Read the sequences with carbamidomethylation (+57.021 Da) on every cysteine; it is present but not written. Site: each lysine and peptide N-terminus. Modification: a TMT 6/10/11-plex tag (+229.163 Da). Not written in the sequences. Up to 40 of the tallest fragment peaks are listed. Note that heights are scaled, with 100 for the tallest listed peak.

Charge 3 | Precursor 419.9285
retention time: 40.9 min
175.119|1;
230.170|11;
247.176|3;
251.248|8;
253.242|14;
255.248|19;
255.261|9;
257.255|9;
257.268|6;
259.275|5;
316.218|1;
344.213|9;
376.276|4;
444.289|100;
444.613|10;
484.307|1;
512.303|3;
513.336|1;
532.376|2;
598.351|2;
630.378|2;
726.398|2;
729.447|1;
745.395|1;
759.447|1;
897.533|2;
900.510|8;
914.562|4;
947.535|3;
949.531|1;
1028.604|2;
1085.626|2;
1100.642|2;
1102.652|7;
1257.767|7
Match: NPAVDRK [highly likely]
Formula: C49[13C]8H98N14[15N]2O15
Theoretical neutral mass: 1256.7607 Da
Bonds covered: 4 of 6
Species: Cyprinodon variegatus
Measured neutral mass: 1256.764 Da
Stretches of unproven order: P2-A3, V4-D5
Matched peaks: tag ion = 230.170; b1 = 344.213; precursor = 1257.767; y6 = 914.562; y1 = 376.276; b3 = 512.303; y2 = 532.376; y3-NH3 = 630.378; b5 = 726.398; y6-NH3 = 897.533; a1 = 316.218; y4-NH3 = 729.447; a3 = 484.307

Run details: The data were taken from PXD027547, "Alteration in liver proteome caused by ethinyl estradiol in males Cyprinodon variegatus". The sample was obtained from Cyprinodon variegatus. Liver proteins extracted in urea/thiourea/CHAPS by sonication, acetone precipitated, trypsin digested, TMT10-plex labelled, pooled, high-pH reversed-phase fractionated into 8 fractions; nanoLC (EASY-nLC) ESI-MS/MS on LTQ Orbitrap Elite. Recorded for this sample: run type: fraction series; material: liver; sex: male; TMT mix: 5 ethinyl estradiol 100 ng/L pools and 5 solvent control (DMSO) pools; time: 7 days exposure. The sample was digested using trypsin. Instrument | LTQ Orbitrap Elite.